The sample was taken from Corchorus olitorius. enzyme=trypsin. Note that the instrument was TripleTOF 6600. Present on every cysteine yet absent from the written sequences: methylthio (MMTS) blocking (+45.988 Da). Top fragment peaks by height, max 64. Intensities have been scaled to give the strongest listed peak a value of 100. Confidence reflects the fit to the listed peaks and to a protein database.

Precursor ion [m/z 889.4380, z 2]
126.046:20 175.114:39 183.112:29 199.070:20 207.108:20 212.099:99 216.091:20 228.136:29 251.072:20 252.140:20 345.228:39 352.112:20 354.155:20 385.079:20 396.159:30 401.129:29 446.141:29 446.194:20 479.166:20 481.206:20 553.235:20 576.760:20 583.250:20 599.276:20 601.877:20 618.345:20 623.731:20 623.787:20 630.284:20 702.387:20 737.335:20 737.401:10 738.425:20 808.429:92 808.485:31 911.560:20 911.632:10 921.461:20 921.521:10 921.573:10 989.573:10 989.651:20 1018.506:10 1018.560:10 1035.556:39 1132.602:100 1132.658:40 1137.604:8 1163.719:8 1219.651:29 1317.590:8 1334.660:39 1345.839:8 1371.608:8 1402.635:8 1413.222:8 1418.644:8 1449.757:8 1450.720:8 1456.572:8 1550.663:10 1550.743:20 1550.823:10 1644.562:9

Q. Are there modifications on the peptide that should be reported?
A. No, none.

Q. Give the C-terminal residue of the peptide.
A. Arginine (R).

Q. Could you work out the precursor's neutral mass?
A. Multiplying (m/z − 1.00728) by 2 gives a neutral mass of 1776.861 Da.

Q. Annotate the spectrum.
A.
  175.114 y(1)
  228.136 b(2)
  345.228 y(3)
  737.401 y(6)
  808.429 y(7)
  921.521 y(8)
  1018.506 y(9)-17
  1035.556 y(9)
  1132.602 y(10)
  1219.651 y(11)
  1334.660 y(12)
  1550.743 y(14)

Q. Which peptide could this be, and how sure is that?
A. LNTDDSPNIATQYGIR
Estimated probability: 99%
Other possibilities: nothing close

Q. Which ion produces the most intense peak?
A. Peak at m/z 1132.602, assigned y(10): the last 10 residues (PNIATQYGIR), charge 1+.

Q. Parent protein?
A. Thioredoxin (COLO4_33803, A0A1R3GR96), residues 135 to 150.

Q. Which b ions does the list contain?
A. b2.

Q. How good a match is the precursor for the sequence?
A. -1.6 ppm, based on a calculated m/z of 889.4394.